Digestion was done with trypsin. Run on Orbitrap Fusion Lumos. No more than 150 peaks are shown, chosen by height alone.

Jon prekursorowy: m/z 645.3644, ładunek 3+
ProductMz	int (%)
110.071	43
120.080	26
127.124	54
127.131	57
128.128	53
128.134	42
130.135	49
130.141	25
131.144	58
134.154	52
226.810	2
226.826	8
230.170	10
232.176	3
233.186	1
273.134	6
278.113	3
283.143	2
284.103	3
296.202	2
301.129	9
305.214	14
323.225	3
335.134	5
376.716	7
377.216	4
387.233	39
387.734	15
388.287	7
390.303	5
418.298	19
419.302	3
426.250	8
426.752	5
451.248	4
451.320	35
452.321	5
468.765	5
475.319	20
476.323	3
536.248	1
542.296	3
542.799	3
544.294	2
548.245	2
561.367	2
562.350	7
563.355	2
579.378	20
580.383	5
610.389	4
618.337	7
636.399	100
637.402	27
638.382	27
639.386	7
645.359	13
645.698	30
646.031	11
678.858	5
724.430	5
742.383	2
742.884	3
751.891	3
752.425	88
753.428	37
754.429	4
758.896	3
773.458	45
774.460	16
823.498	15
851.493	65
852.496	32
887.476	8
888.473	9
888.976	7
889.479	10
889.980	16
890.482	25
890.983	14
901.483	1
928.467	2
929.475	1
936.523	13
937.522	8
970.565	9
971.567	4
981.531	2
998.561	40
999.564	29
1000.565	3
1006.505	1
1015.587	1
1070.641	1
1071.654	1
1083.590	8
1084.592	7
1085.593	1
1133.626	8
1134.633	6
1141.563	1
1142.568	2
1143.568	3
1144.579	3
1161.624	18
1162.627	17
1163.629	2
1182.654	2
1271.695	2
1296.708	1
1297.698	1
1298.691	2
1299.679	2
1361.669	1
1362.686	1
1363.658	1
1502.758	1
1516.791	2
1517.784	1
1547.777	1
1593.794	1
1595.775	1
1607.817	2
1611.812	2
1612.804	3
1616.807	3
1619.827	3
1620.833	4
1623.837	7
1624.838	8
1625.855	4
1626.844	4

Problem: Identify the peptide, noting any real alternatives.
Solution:
1. [TMTpro]-LGYNVFYHGQK[TMTpro] (99%)

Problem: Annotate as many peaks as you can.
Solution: 451.320 is y1; 579.378 is y2; 636.399 is y3; 773.458 is y4; 387.233 is y4++; 936.523 is y5; 468.765 is y5++; 1083.590 is y6; 542.296 is y6++; 1182.654 is y7; 1296.708 is y8; 1516.791 is y10; 758.896 is y10++; 418.298 is b1; 475.319 is b2; 638.382 is b3; 752.425 is b4; 851.493 is b5; 998.561 is b6; 1161.624 is b7; 1298.691 is b8; 742.383 is b10++; 561.367 is y2-H2O; 562.350 is y2-NH3; 981.531 is b6-NH3; 390.303 is a1; 610.389 is a3; 724.430 is a4; 823.498 is a5; 970.565 is a6; 1133.626 is a7; 645.359 is prec+++; 273.134 is int YH-CO; 278.113 is int YN; 301.129 is int YH; 335.134 is int GYN; 110.071 is Imm-H; 120.080 is Imm-F; 305.214 is cleaved tag; 127.124 is tag reporter; 127.131 is tag reporter; 128.128 is tag reporter; 128.134 is tag reporter; 130.135 is tag reporter; 130.141 is tag reporter; 131.144 is tag reporter; 134.154 is tag reporter; 387.734 is y4++ M+1; 419.302 is b1 M+1; 452.321 is y1 M+1; 476.323 is b2 M+1; 542.799 is y6++ M+1; 563.355 is y2-NH3 M+1; 580.383 is y2 M+1; 637.402 is y3 M+1; 639.386 is b3 M+1; 742.884 is b10++ M+1; 753.428 is b4 M+1; 754.429 is b4 M+2; 774.460 is y4 M+1; 852.496 is b5 M+1; 937.522 is y5 M+1; 971.567 is a6 M+1; 999.564 is b6 M+1; 1000.565 is b6 M+2; 1084.592 is y6 M+1; 1085.593 is y6 M+2; 1134.633 is a7 M+1; 1162.627 is b7 M+1; 1163.629 is b7 M+2; 1517.784 is y10 M+1

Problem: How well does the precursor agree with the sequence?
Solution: We calculate m/z 645.3642, so the error is +0.3 ppm.

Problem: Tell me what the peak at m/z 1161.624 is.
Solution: Peak at m/z 1161.624, assigned b7: the first 7 residues (LGYNVFY), charge 1+.

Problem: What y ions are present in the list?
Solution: y1, y2, y3, y4, y5, y6, y7, y8 and y10.